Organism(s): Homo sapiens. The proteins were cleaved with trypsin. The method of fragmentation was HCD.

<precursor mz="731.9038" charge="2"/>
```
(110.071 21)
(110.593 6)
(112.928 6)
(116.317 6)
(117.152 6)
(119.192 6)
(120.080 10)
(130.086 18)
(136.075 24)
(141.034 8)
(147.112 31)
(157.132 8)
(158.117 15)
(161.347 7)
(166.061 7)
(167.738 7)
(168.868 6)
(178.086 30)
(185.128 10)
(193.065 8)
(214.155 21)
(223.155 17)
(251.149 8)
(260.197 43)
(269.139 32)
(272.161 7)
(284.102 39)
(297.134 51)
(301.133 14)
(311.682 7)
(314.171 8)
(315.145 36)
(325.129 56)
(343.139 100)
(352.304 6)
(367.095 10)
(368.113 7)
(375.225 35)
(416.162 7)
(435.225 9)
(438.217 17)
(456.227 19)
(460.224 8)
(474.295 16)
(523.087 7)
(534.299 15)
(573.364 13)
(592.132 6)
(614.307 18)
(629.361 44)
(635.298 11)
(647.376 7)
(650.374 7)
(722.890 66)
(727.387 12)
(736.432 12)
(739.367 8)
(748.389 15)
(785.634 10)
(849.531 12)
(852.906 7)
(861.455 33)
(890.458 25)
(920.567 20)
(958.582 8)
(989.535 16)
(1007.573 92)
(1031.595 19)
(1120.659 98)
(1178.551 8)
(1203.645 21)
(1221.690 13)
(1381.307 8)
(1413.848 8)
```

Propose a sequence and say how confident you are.
[+42.0106]-YHISALYVVDLK
Estimated probability: 99%

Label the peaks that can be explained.
  110.071 Imm-H
  130.086 y1-NH3
  136.075 Imm-Y
  147.112 y1
  157.132 AL-CO internal
  178.086 a1
  185.128 AL internal
  223.155 HI-CO internal
  251.149 HI internal
  260.197 y2
  272.161 ISA internal
  314.171 VVD internal
  315.145 a2
  325.129 b2-H2O
  343.139 b2
  375.225 y3
  435.225 SALY internal
  438.217 b3-H2O
  456.227 b3
  474.295 y4
  573.364 y5
  629.361 y11²⁺
  722.890 prec-H2O²⁺
  727.387 b6
  736.432 y6
  890.458 b7
  1007.573 y9
  1120.659 y10

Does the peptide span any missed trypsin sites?
No.

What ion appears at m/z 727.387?
That peak, m/z 727.387, is b6: the first 6 residues (YHISAL), charge 1+.

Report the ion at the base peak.
The ion b2 gives the peak at m/z 343.139; it corresponds to the first 2 residues (YH), charge 1+.

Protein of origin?
UDP-glucose:glycoprotein glucosyltransferase 1 (UGGT1, Q9NYU2), residues 1412 to 1423 (shared; other genes: 1).